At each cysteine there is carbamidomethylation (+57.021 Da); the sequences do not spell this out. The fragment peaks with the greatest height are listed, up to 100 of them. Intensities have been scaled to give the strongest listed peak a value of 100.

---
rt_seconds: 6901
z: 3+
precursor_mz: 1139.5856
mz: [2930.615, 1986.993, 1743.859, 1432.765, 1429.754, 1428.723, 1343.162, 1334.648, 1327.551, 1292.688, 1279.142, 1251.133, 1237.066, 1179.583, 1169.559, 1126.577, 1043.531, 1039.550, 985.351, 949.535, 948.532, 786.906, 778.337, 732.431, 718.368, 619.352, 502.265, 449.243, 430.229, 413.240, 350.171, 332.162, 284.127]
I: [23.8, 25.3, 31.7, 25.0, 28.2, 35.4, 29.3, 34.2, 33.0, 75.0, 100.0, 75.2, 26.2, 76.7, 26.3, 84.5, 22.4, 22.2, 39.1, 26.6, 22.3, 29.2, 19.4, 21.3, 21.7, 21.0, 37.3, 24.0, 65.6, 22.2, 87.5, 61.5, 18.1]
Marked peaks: 718.368 y6+ | 1039.550 y9+ +AHL | 1126.577 y10+ +S | 1743.859 y16+ | 1986.993 y19+ +ATA | 1043.531 y20++ +V | 1279.142 y25++ | 1343.162 y26++ +Q | 350.171 b3+ +VSY | 449.243 b4+ +V | 619.352 b6+ +LG | 732.431 b7+ +L | 1334.648 y26-NH3++ | 332.162 b3-H2O+
Peptide matches:
- VSYVLGLQGPSMVVATACSSALVSAHLACQALR | 90%
Modified residues: only the fixed ones | Theoretical neutral mass: 3415.7414 Da | Mass error: -1.9 ppm | Protein's organism: Myxococcus xanthus

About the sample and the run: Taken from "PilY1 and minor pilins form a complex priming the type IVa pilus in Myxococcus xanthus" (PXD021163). Species of origin: Myxococcus xanthus DK 1622. Experimental condition: strain: DK1622 derivative. Digest: trypsin. Acquisition was done on Q Exactive.